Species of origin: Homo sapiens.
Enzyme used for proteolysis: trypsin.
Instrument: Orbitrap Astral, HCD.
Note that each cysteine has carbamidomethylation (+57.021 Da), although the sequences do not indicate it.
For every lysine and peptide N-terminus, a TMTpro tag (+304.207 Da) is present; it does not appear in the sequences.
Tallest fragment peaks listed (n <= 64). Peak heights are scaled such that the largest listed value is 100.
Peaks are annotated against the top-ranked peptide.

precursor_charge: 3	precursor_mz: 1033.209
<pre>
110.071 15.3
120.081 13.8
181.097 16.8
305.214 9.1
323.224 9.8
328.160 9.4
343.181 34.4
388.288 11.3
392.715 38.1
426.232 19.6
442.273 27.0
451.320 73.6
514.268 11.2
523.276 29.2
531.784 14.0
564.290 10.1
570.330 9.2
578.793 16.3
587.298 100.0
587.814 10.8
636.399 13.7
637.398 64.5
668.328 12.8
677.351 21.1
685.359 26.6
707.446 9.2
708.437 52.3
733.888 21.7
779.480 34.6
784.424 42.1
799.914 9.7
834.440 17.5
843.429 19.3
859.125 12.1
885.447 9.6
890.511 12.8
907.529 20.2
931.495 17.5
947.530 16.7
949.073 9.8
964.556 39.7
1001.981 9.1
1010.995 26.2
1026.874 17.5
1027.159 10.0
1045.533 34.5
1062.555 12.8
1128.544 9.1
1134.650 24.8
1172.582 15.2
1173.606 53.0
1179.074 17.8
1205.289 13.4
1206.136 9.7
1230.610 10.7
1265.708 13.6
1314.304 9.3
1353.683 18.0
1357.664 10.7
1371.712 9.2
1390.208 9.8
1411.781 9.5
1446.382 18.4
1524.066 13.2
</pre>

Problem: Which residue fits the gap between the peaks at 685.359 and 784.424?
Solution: The gap comes to 99.065. The residue that fits is valine (V), residue mass 99.068.

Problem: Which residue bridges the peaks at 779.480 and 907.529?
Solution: The distance between the peaks is 128.049, which fits the residue mass of glutamine (Q), 128.059.

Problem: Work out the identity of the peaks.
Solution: 451.320 y(1) +K | 637.398 y(2) +W | 708.437 y(3) +A | 779.480 y(4) +A | 907.529 y(5) +Q | 964.556 y(6) +G | 1134.650 y(8) +GL | 1265.708 y(9) +M | 442.273 b(1) +H | 570.330 b(2) +Q | 685.359 b(3) +D | 343.181 b(3)^2 | 784.424 b(4) +V | 392.715 b(4)^2 | 931.495 b(5) +F | 1045.533 b(6) +N | 523.276 b(6)^2 | 1173.606 b(7) +Q | 587.298 b(7)^2 | 1371.712 b(9) +PT | 799.914 b(11)^2 +LN | 843.429 b(12)^2 +S | 1010.995 b(15)^2 +FMG | 890.511 y(5)-NH3 | 947.530 y(6)-NH3 | 668.328 b(3)-NH3 | 514.268 b(6)-H2O^2 | 578.793 b(7)-NH3^2 | 1353.683 b(9)-H2O | 677.351 b(9)-H2O^2 | 733.888 b(10)-H2O^2 | 834.440 b(12)-H2O^2 | 1001.981 b(15)-H2O^2 | 328.160 GQAA internal | 426.232 PTLN internal | 110.071 immonium H | 120.081 immonium F | 305.214 whole tag

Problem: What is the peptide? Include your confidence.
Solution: HQDVFNQPTLNSFMGLGQAAWK (prob. 99%)